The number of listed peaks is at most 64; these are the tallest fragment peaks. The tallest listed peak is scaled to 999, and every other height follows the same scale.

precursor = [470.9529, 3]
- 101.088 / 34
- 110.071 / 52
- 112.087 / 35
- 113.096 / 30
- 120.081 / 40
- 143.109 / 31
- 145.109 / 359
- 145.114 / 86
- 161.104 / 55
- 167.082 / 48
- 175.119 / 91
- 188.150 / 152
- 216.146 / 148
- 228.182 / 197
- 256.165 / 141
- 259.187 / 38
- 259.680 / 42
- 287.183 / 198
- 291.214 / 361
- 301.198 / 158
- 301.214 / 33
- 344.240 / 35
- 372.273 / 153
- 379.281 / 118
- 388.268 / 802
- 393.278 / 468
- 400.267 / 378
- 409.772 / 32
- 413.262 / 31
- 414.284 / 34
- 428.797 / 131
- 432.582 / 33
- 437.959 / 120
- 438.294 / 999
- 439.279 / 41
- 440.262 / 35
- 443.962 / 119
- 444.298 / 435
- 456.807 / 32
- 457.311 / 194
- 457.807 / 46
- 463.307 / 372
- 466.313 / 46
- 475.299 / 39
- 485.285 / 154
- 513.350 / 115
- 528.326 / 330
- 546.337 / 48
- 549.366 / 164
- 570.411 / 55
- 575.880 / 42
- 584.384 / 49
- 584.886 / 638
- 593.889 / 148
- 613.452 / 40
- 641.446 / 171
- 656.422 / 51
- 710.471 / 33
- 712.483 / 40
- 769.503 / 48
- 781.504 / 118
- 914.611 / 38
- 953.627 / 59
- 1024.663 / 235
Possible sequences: {"[iTRAQ4plex]-AAILK[iTRAQ4plex]AS[Phospho]PK[iTRAQ4plex]": 0.99}
Modifications: an iTRAQ 4-plex tag on the N-terminus, an iTRAQ 4-plex tag on K5, phosphorylation on S7 and an iTRAQ 4-plex tag on K9
Calculated mass: 1409.8373 Da
Matched intensity: 57%
Annotated peaks:
438.294  prec-H3PO4+++
388.268  y2
393.278  b5++
400.267  b3
463.307  b7-H3PO4++
291.214  y1
145.109  tag ion
528.326  y4-H3PO4
287.183  b2
457.311  y6-H3PO4++
549.366  y8-H3PO4++
372.273  a3
188.150  a1
216.146  b1
428.797  b6++
513.350  b4
570.411  AILK[iTRAQ4plex] internal
259.187  a2
344.240  K[iTRAQ4plex]A internal

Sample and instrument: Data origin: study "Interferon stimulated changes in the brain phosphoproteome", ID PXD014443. Sample origin: Mus musculus. Experimental condition: material: primary astrocytes; extract: singly phosphorylated peptides; fraction: 2. The peptides come from proteins digested with trypsin. The instrument in this experiment was Q Exactive.